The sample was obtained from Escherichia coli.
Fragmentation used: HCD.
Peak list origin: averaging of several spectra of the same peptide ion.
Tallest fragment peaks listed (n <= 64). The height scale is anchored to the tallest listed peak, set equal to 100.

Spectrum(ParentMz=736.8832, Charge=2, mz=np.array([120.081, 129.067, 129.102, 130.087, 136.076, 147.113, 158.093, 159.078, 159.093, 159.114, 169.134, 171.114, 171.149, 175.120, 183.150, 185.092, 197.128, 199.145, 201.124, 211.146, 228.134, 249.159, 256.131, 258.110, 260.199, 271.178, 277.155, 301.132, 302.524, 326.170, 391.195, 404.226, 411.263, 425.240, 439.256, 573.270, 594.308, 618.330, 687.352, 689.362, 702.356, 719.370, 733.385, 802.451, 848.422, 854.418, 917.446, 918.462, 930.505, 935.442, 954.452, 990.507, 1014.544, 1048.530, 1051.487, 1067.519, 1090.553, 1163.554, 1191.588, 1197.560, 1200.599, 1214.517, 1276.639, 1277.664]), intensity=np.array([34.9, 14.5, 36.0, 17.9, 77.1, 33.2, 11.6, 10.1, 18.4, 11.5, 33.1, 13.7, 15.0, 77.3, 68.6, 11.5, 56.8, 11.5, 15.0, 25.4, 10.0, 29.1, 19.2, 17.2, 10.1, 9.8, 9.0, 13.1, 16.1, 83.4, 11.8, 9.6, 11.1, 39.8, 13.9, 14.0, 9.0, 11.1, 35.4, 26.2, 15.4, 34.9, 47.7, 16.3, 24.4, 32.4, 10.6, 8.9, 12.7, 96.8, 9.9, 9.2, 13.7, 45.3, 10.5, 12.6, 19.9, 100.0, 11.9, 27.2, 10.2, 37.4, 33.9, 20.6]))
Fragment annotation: 175.12 -> y1 +R | 404.23 -> y3 +TQ | 733.39 -> y6 +SEL | 935.44 -> y8 +SD | 1048.53 -> y9 +I | 1163.55 -> y10 +D | 1276.64 -> y11 +I | 687.35 -> y12 2+ +P | 197.13 -> b2 +VP | 425.24 -> b4 +ID | 158.09 -> y1-NH3 | 573.27 -> y10-H2O 2+ | 169.13 -> a2 | 326.17 -> int(PID) | 439.26 -> int(PIDI) | 1277.66 -> y11 iso1
Match: VPIDISDSELTQR (99%)
Mods: none
Elemental formula: C62H105N17O24
Calculated mass: 1471.7518 Da
Explained intensity: 43%
Bond coverage: 8 of 12
Protein: Universal stress protein F (uspF, P37903)
Taxon: Escherichia coli
Residues the ladder does not order: S6-D7, S8-L10, T11-Q12